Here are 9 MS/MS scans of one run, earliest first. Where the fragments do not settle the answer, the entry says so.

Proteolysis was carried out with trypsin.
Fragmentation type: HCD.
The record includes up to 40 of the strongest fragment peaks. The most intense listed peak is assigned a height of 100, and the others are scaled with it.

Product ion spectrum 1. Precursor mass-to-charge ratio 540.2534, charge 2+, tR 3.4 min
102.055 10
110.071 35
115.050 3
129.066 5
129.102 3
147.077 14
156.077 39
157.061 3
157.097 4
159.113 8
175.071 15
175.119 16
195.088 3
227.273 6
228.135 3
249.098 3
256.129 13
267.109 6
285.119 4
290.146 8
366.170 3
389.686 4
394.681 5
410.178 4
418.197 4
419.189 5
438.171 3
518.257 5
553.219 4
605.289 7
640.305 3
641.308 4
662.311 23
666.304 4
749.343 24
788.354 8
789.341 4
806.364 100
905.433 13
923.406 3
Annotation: 175.119 is y1 +R, 290.146 is y2 +D, 419.189 is y3 +E, 518.257 is y4 +V, 605.289 is y5 +S, 662.311 is y6 +G, 749.343 is y7 +S, 806.364 is y8 +G, 905.433 is y9 +V, 175.071 is b2 +SS, 418.197 is b5 +VGS, 366.170 is y7-H2O++, 788.354 is y8-H2O, 789.341 is y8-NH3, 394.681 is y8-H2O++, 157.061 is b2-H2O, 256.129 is b3-H2O, 147.077 is a2, 129.102 is int. VG-CO, 157.097 is int. VG, 102.055 is imm. E
Assignment: SSVGSGSVEDR (99%)
Mass error: +2.9 ppm; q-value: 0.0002; Measured neutral mass: 1078.492 Da; Cleavage: one end was not made by the enzyme

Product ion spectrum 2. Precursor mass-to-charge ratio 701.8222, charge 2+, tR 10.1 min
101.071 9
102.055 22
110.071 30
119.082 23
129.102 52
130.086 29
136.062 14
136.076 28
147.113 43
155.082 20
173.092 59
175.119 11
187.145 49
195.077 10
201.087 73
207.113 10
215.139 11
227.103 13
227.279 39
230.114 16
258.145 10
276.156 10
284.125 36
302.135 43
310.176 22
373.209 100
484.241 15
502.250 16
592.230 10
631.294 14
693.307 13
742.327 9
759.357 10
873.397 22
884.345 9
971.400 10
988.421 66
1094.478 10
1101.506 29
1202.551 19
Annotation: 147.113 is y1 +K, 276.156 is y2 +E, 373.209 is y3 +P, 502.250 is y4 +E, 631.294 is y5 +E, 759.357 is y6 +Q, 873.397 is y7 +N, 988.421 is y8 +D, 1101.506 is y9 +L, 1202.551 is y10 +T, 201.087 is b2 +AE, 302.135 is b3 +T, 129.102 is y1-H2O, 130.086 is y1-NH3, 258.145 is y2-H2O, 484.241 is y4-H2O, 742.327 is y6-NH3, 971.400 is y8-NH3, 284.125 is b3-H2O, 173.092 is a2, 693.307 is precursor-NH3++, 187.145 is int. TL-CO, 215.139 is int. TL, 227.103 is int. EP, 101.071 is imm. Q, 102.055 is imm. E
Assignment: AETLDNQEEPEK (99%)
Mass error: +2.8 ppm; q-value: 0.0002; Measured neutral mass: 1401.630 Da; Cleavage: one end was not made by the enzyme

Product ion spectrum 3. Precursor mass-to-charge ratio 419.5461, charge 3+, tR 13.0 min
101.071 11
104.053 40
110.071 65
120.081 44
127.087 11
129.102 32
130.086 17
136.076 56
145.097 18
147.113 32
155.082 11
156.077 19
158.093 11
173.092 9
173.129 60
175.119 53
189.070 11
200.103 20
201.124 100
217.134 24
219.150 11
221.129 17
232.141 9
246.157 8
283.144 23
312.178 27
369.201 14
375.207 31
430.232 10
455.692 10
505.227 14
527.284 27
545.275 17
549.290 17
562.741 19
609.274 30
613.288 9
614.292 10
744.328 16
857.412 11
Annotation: 175.119 is y1 +R, 312.178 is y2 +H, 744.328 is y6, 857.412 is y7 +I, 201.124 is b2 +SL, 158.093 is y1-NH3, 173.129 is a2, 430.232 is int. QIST, 101.071 is imm. Q, 110.071 is imm. H
Assignment: SLAQISTEDHR (99%)
Mass error: +0.6 ppm; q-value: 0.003; Measured neutral mass: 1255.616 Da; Cleavage: one end was not made by the enzyme

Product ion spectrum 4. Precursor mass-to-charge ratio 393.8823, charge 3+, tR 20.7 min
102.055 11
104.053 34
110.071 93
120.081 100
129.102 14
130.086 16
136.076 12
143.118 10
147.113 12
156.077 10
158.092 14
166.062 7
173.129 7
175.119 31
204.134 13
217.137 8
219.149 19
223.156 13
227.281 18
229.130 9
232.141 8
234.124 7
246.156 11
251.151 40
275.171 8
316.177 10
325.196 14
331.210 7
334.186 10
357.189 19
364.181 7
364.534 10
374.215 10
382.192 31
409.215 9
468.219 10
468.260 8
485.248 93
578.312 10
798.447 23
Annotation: 175.119 is y1 +R, 246.156 is y2 +A, 374.215 is y3 +Q, 485.248 is y4 +E(-h2o), 798.447 is y7 +LTV, 468.260 is y8++ +H, 382.192 is b3 +MLH, 158.092 is y1-NH3, 229.130 is y2-NH3, 357.189 is y3-NH3, 468.219 is y4-NH3, 234.124 is y4-H2O++, 364.181 is b3-H2O, 578.312 is b5-H2O, 217.137 is a2, 223.156 is int. LH-CO, 251.151 is int. LH, 104.053 is imm. M, 110.071 is imm. H
Assignment: MLHLTVE(-h2o)QAR (85%)
Mass error: +1.7 ppm; Measured neutral mass: 1178.625 Da

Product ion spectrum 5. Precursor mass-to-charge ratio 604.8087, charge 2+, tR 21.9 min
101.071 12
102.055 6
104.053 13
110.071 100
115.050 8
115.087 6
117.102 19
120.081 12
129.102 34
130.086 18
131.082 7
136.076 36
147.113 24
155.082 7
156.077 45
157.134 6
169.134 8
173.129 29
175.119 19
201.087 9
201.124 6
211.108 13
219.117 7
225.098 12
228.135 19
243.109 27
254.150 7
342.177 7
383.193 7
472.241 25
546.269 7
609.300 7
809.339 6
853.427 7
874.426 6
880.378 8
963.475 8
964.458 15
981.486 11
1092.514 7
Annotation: 472.241 is y5, 609.300 is y6 +H, 853.427 is y8 +MI, 981.486 is y9 +Q, 228.135 is b2 +VQ, 201.087 is y2-H2O, 963.475 is y9-H2O, 964.458 is y9-NH3, 1092.514 is y10-NH3, 546.269 is y10-H2O++, 211.108 is b2-NH3, 874.426 is b8-NH3, 254.150 is int. PGV, 383.193 is int. PGVE, 101.071 is imm. Q, 102.055 is imm. E, 104.053 is imm. M, 110.071 is imm. H
Assignment: VQQMIHPGVEA (90%)
Mass error: +0.7 ppm; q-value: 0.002; Measured neutral mass: 1207.603 Da; Cleavage: one end was not made by the enzyme

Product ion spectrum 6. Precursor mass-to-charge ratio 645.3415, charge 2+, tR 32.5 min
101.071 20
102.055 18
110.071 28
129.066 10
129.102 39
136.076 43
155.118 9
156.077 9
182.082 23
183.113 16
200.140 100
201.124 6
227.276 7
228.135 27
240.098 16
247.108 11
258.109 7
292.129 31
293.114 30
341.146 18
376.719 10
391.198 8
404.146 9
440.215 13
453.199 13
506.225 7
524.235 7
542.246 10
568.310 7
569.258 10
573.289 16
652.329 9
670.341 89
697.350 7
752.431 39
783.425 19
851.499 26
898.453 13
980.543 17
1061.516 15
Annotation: 182.082 is y1 +Y, 752.431 is b7, 376.719 is b7++, 851.499 is b8 +V, 980.543 is b9 +E, 292.129 is y2-H2O, 293.114 is y2-NH3, 341.146 is int. PDQ, 440.215 is int. PDQV, 569.258 is int. PDQVE, 101.071 is imm. Q, 102.055 is imm. E, 136.076 is imm. Y
Assignment: LGIKPDQVEQY (85%)
Mass error: +1.7 ppm; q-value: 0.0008; Measured neutral mass: 1288.668 Da; Cleavage: one end was not made by the enzyme

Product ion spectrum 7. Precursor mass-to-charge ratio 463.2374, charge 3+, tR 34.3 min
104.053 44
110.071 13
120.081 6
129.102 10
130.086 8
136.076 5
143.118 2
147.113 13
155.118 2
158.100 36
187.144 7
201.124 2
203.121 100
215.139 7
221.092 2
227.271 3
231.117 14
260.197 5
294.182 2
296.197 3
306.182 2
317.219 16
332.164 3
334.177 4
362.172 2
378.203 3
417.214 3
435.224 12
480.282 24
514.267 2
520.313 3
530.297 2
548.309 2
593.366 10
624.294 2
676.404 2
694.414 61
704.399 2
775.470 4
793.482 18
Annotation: 147.113 is y1 +K, 294.182 is y2 +F, 514.267 is y4 +GY, 624.294 is b5, 129.102 is y1-H2O, 130.086 is y1-NH3, 104.053 is imm. M, 110.071 is imm. H, 120.081 is imm. F, 136.076 is imm. Y
Assignment: (carb)-MHQIALHGYFK (35%)
Measured neutral mass: 1386.690 Da

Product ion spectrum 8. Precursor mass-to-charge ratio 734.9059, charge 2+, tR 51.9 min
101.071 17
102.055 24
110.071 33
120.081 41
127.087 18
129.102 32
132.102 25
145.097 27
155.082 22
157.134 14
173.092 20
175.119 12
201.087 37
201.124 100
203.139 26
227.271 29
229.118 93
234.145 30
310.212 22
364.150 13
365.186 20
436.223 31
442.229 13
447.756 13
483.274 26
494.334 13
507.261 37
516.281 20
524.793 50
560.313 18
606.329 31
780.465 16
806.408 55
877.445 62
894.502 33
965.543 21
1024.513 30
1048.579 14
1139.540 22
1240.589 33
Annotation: 132.102 is y1 +I, 203.139 is y2 +A, 310.212 is b3 +IPV, 494.334 is b5 +IA, 780.465 is b9, 894.502 is b10 +N, 965.543 is b11 +A, 1048.579 is b12-H2O, 102.055 is imm. E
Assignment: IPVIAGTGANATAEAI (90%)
Mass error: +2.7 ppm; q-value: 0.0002; Measured neutral mass: 1467.797 Da; Cleavage: one end was not made by the enzyme

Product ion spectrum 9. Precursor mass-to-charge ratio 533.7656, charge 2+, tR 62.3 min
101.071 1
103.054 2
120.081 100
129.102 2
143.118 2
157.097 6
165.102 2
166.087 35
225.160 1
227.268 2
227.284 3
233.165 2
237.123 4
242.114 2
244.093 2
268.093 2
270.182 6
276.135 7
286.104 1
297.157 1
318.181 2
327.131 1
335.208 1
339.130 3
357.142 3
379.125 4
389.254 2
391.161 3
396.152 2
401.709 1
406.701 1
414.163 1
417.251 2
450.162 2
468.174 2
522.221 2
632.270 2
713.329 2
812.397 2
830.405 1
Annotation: 166.087 is y1 +F, 237.123 is y2 +A, 522.221 is y5 +DT(-h2o)S, 157.097 is b2 +VG, 270.182 is b3 +L, 417.251 is b4 +F, 830.405 is b8, 632.270 is y6-H2O, 812.397 is b8-H2O, 129.102 is a2, 389.254 is a4, 242.114 is int. T(-h2o)SA, 244.093 is int. QD, 268.093 is int. DT(-h2o)S-H2O, 276.135 is int. FQ, 286.104 is int. DT(-h2o)S, 318.181 is int. GLF, 327.131 is int. QDT(-h2o), 357.142 is int. DT(-h2o)SA, 391.161 is int. FQD, 414.163 is int. QDT(-h2o)S, 101.071 is imm. Q, 120.081 is imm. F
Assignment: VGLFQDT(-h2o)SAF (40%) / VGLFQD(-h2o)TSAF (35%) / VGLFQDTS(-h2o)AF (15%)
Too few site-determining ions to place the modification firmly.
Measured neutral mass: 1065.517 Da